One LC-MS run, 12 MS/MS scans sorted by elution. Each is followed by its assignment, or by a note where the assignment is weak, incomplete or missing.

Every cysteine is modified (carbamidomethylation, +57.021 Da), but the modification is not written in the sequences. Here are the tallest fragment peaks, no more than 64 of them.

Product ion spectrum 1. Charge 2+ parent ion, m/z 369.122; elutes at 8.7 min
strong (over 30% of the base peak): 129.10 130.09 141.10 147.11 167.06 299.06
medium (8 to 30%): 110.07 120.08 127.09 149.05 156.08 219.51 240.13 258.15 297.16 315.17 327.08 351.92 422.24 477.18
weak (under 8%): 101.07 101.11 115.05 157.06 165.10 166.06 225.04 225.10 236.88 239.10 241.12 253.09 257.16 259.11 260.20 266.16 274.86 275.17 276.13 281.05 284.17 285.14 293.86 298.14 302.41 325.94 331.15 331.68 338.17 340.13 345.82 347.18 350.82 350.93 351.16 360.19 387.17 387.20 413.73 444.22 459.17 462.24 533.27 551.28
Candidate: no confident match

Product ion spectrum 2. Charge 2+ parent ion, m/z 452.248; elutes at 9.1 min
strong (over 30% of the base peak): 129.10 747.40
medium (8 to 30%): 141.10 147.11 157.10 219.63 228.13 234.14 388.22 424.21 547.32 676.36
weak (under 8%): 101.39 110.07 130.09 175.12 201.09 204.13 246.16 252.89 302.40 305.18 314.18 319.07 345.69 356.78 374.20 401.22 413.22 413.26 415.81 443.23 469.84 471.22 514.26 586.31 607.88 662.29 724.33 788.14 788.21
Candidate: GVAEK(gg)ASK
Estimated confidence: 0.95
Annotated peaks:
147.11  y1
234.14  y2
305.18  y3
547.32  y4
676.36  y5
747.40  y6
374.20  y6^2
157.10  b2
228.13  b3
130.09  y1-NH3
129.10  a2
201.09  internal-AE
314.18  internal-K(gg)A
401.22  internal-K(gg)AS
443.23  internal-AEK(gg)
514.26  internal-AEK(gg)A

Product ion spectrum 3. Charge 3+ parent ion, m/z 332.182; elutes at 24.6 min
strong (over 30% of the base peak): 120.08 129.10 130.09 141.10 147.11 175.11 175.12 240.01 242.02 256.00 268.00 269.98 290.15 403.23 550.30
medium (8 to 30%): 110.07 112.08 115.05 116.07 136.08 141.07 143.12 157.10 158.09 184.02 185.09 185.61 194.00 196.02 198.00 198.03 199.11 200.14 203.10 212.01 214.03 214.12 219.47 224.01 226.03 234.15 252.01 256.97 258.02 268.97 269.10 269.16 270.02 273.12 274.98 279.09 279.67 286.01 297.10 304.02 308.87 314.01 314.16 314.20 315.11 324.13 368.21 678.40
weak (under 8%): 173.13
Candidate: TTK(gg)FLDR
Estimated confidence: 0.90
Annotated peaks:
175.12  y1
290.15  y2
403.23  y3
550.30  y4
203.10  b2
158.09  y1-NH3
273.12  y2-NH3
185.09  b2-H2O
214.12  b3-H2O^2
175.11  a2
120.08  imm. F

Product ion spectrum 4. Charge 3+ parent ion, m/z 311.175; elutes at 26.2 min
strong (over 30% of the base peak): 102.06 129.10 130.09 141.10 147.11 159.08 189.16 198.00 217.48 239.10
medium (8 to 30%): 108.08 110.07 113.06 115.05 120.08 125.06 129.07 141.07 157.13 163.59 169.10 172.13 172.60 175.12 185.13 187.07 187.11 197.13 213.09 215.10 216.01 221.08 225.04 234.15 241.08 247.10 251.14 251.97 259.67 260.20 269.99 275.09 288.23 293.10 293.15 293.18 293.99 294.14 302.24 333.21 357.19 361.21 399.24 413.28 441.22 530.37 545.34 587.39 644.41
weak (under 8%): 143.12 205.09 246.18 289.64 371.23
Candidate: EEKLADVK
Estimated confidence: 0.45
Annotated peaks:
147.11  y1
246.18  y2
361.21  y3
129.10  y1-H2O
130.09  y1-NH3
241.08  b2-H2O
102.06  a1

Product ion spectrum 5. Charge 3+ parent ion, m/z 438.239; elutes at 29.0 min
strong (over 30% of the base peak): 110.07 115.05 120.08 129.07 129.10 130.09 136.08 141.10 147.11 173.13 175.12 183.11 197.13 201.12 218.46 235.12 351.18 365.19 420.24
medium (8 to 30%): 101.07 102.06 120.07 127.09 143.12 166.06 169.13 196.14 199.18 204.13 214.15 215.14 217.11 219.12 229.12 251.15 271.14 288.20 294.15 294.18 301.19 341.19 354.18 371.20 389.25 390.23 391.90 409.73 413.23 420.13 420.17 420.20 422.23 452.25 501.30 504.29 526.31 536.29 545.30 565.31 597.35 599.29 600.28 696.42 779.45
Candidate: QIDIM(ox)VAHK(gg)K
Estimated confidence: 0.95
Annotated peaks:
147.11  y1
389.25  y2
526.31  y3
597.35  y4
696.42  y5
422.23  y6^2
536.29  y8^2
129.10  y1-H2O
130.09  y1-NH3
779.45  y6-CH4SO
390.23  y6-CH4SO^2
504.29  y8-CH4SO^2
452.25  b4-H2O
599.29  b5-H2O
600.28  b5-NH3
101.07  a1
214.15  a2
110.07  imm. H

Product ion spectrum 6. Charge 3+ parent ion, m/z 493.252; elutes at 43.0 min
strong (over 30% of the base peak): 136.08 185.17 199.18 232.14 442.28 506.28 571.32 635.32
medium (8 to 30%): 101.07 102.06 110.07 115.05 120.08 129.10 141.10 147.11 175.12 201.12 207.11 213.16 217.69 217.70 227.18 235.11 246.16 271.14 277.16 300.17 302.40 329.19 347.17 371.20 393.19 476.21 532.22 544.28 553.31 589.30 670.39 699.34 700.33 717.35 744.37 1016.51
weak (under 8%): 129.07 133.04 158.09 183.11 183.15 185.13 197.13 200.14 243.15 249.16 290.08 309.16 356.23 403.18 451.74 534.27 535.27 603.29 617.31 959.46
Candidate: VLK(gg)CEVELM(ox)AR
Estimated confidence: 0.85
Annotated peaks:
175.12  y1
246.16  y2
393.19  y3
506.28  y4
635.32  y5
213.16  b2
744.37  b5
158.09  y1-NH3
329.19  y3-CH4SO
442.28  y4-CH4SO
571.32  y5-CH4SO
617.31  y5-H2O
309.16  y5-H2O^2
670.39  y6-CH4SO
717.35  y6-NH3
959.46  y8-CH4SO
185.17  a2
532.22  internal-K(gg)CE
102.06  imm. E
133.04  imm. C(cam)

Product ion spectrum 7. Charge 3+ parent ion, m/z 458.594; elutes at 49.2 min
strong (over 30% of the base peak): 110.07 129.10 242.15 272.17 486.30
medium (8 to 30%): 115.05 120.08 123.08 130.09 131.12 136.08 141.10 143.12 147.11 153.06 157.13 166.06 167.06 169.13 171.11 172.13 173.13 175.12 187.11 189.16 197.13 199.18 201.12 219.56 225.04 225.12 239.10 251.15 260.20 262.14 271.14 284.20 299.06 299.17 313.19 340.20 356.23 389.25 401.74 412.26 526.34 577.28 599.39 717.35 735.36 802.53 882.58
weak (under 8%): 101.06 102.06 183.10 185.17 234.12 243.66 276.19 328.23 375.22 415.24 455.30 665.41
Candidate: K(gg)IVAIGTSDLDK
Estimated confidence: 0.90
Annotated peaks:
147.11  y1
262.14  y2
375.22  y3
577.28  y5
735.36  y7
356.23  b2
455.30  b3
526.34  b4
129.10  y1-H2O
130.09  y1-NH3
717.35  y7-H2O
328.23  a2

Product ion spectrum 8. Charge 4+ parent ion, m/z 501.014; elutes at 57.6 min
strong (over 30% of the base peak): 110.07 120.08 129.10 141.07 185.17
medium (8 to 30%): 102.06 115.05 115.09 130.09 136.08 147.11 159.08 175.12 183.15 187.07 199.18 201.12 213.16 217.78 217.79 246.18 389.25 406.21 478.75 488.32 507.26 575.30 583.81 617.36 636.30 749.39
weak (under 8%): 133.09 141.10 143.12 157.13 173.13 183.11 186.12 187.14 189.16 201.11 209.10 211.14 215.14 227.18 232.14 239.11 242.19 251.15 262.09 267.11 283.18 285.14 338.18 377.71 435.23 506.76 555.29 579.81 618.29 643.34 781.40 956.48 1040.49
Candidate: not identified

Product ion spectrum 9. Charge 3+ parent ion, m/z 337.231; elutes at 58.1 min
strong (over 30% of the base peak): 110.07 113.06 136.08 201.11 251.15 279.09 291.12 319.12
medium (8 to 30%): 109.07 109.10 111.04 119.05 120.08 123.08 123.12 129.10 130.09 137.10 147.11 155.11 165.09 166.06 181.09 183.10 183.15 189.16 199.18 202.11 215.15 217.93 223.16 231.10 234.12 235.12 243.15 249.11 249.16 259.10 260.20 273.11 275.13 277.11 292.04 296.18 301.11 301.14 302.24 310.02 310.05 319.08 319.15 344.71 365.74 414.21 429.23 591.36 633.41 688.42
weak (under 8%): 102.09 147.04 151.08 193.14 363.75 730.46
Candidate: unidentified

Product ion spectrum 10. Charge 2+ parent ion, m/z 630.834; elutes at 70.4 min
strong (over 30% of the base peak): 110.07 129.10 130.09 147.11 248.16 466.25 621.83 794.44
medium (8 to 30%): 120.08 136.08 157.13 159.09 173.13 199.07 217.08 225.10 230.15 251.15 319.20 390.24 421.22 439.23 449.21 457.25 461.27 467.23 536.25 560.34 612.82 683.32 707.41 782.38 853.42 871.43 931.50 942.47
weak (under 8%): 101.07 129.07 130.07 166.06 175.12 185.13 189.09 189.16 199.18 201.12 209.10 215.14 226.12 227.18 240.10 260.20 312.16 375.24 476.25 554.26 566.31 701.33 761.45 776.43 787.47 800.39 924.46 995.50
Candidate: unassigned

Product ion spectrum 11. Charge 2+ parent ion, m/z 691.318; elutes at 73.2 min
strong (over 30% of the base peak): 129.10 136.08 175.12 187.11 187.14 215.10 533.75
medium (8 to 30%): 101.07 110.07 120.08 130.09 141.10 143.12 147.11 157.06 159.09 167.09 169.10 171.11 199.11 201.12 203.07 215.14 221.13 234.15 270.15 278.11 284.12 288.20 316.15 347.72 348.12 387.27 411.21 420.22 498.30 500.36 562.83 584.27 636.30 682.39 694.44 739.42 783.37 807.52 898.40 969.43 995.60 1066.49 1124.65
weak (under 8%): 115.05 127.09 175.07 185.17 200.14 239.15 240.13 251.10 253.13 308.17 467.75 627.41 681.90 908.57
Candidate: unidentified

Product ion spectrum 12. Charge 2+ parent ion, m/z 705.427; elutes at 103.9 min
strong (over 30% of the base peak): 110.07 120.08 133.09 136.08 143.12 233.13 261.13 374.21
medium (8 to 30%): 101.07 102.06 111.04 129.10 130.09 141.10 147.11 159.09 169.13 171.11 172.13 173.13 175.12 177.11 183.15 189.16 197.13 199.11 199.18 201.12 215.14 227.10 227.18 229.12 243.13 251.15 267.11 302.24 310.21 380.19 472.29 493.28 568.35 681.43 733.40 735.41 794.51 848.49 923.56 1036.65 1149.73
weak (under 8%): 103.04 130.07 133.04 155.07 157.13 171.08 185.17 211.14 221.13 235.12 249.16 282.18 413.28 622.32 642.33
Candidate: no reliable match

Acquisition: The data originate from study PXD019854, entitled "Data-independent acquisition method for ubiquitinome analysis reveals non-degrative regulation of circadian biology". Sample species: Homo sapiens. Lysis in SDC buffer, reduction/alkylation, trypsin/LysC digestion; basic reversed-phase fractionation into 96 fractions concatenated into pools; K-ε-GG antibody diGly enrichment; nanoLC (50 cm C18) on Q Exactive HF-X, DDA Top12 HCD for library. Conditions of this sample: strain: U2OS; material: cells; treatment: MG132 (proteasome inhibitor); dose: 10 µM; time: 4 h; medium: DMEM with 10% fetal bovine serum; extract: diGly (K-ε-GG) antibody enrichment; fraction: pool P1. Protease: trypsin. Which fragmentation method? HCD.